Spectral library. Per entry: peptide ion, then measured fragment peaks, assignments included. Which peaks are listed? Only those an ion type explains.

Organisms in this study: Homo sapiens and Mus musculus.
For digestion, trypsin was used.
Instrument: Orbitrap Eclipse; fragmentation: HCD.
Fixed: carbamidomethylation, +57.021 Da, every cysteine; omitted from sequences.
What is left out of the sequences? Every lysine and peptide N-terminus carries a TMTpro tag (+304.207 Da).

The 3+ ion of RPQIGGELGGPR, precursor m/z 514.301
157.1082(4%) [y1-H2O] 158.0922(8%) [y1-NH3]
175.1188(20%) [y1] 226.1184(22%) [PQ internal]
255.1450(31%) [y2-NH3] 271.1746(5%) [b2-NH3++]
305.2141(8%) [tag ion] 312.1664(14%) [y3-NH3]
329.1936(4%) [y3] 339.2026(5%) [PQI internal]
369.1880(13%) [y4-NH3] 386.2150(10%) [y4]
482.2723(4%) [y5-NH3] 499.2983(25%) [y5]
521.8018(31%) [b7++] 540.7930(8%) [y11++]
558.3685(8%) [b2] 578.3427(5%) [b8++]
606.8545(15%) [b9++] 610.3307(6%) [y6-H2O]
635.3650(19%) [b10++] 669.3998(17%) [b3-NH3]
685.3637(13%) [y7] 742.3837(65%) [y8]
855.4672(31%) [y9] 966.4991(9%) [y10-NH3]
983.5241(7%) [y10] 1042.5931(4%) [b7]
1063.5525(6%) [y11-NH3] 1080.5779(100%) [y11]
ID confidence: 0.99

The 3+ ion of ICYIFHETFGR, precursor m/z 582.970
120.0806(42%) [imm F] 136.0755(71%) [imm Y]
158.0923(12%) [y1-NH3] 175.1188(18%) [y1]
215.1139(8%) [y2-NH3] 232.1401(6%) [y2]
239.1138(6%) [HE-CO internal] 249.0976(4%) [HE-H2O internal]
257.1395(8%) [FH-CO internal] 267.1086(27%) [HE internal]
285.1344(24%) [FH internal] 296.1066(9%) [CY-CO internal]
305.2144(19%) [tag ion] 324.1015(8%) [CY internal]
362.1819(7%) [y3-NH3] 364.6777(5%) [y6-H2O++]
368.1564(5%) [HET internal] 373.6823(16%) [y6++]
379.2089(14%) [y3] 390.3036(20%) [a1]
414.1775(13%) [FHE internal] 418.2985(86%) [b1]
480.2563(51%) [y4] 515.2260(5%) [FHET internal]
550.3347(14%) [a2] 578.3290(100%) [b2]
591.2883(12%) [y5-H2O] 609.2988(60%) [y5]
713.3968(38%) [a3] 741.3918(77%) [b3]
746.3576(48%) [y6] 826.4793(10%) [a4]
854.4755(26%) [b4] 875.4141(4%) [y7-H2O]
876.4030(4%) [y7-NH3] 893.4251(50%) [y7]
1001.5450(6%) [b5] 1006.5086(14%) [y8]
1169.5750(6%) [y9] 1170.5748(8%) [y9 13C]
1329.6016(12%) [y10]
ID confidence: 0.99

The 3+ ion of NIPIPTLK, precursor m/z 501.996
171.1128(12%) [PT-CO internal] 181.0972(8%) [PT-H2O internal]
183.1492(4%) [IP-CO internal] 199.1078(7%) [PT internal]
211.1442(1%) [IP internal] 305.2146(7%) [tag ion]
381.7560(3%) [y4++] 391.2625(5%) [a1]
419.2576(72%) [b1] 451.3201(35%) [y1]
504.3465(27%) [a2] 532.3416(100%) [b2]
564.4041(25%) [y2] 629.3940(8%) [b3]
647.4408(2%) [y3-H2O] 665.4516(20%) [y3]
714.4829(8%) [a4] 742.4777(9%) [b4]
744.4936(2%) [y4-H2O] 762.5038(17%) [y4]
ID confidence: 0.99

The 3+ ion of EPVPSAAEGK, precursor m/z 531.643
157.0973(7%) [PS-CO internal] 167.0816(24%) [PS-H2O internal]
173.0922(5%) [AE-CO internal] 185.0922(10%) [PS internal]
201.0872(4%) [AE internal] 226.1638(5%) [y1++]
238.1188(23%) [PSA-H2O internal] 254.6744(3%) [y2++]
256.1295(14%) [PSA internal] 305.2148(14%) [tag ion]
327.1666(6%) [PSAA internal] 406.2626(6%) [a1]
434.2575(65%) [b1] 451.3206(24%) [y1]
508.3419(54%) [y2] 602.3838(31%) [a3]
619.3740(8%) [y3-H2O] 620.3584(3%) [y3-NH3]
630.3788(100%) [b3] 637.3846(24%) [y3]
690.4106(4%) [y4-H2O] 708.4215(14%) [y4]
779.4581(4%) [y5] 796.4528(7%) [b5-H2O]
814.4629(4%) [b5] 866.4894(7%) [y6]
885.4998(2%) [b6] 963.5421(2%) [y7]
ID confidence: 0.99